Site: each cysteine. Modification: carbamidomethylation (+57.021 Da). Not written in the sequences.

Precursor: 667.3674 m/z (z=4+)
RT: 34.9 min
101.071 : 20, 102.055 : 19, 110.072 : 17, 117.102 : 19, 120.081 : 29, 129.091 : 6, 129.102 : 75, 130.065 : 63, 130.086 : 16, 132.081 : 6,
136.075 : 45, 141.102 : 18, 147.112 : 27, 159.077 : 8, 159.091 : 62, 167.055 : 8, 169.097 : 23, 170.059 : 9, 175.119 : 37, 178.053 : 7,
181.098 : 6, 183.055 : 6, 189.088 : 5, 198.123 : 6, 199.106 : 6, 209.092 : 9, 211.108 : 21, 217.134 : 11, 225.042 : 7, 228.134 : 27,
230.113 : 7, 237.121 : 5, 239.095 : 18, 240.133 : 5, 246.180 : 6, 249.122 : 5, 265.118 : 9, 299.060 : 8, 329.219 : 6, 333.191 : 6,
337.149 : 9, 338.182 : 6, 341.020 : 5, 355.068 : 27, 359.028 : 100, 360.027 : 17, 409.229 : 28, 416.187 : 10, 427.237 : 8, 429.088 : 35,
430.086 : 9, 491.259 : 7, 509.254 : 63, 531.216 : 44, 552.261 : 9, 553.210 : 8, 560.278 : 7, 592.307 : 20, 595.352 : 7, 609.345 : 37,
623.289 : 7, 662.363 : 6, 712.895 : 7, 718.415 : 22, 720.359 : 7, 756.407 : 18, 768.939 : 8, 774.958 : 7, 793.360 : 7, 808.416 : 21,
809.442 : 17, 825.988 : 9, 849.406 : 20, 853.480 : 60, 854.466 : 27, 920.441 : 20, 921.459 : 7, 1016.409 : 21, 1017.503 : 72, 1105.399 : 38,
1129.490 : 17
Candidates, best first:
#1 KSISAALEHKVSALLTPAEQTGTWK: strong
Share of listed intensity explained: 32%; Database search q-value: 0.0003; Protein: Apolipoprotein B-100 (APOB, P04114); Neutral mass: 2665.440 Da
Annotation: y(1)-18 (129.10) | y(9) (1017.50) | y(9)^2+ (509.25) | imm W (159.09) | y(1) (147.11) | b(14)^2+ (718.42) | imm Q (101.07) | y(8) (920.44) | y(5) (592.31) | y(7) (849.41) | imm E (102.06) | imm H (110.07) | y(1)-17 (130.09) | y(4) (491.26) | y(6) (720.36) | b(15)^2+ (774.96) | SAA internal (230.11) | b(2)-18 (198.12) | b(2)-17 (199.11) | y(2) (333.19) | b(3) (329.22)

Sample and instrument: Taxonomy: Homo sapiens. The sample: material: HDL from plasma; clinical group: hemodialysis, non-diabetic. The protease here was trypsin. Instrument: Q Exactive.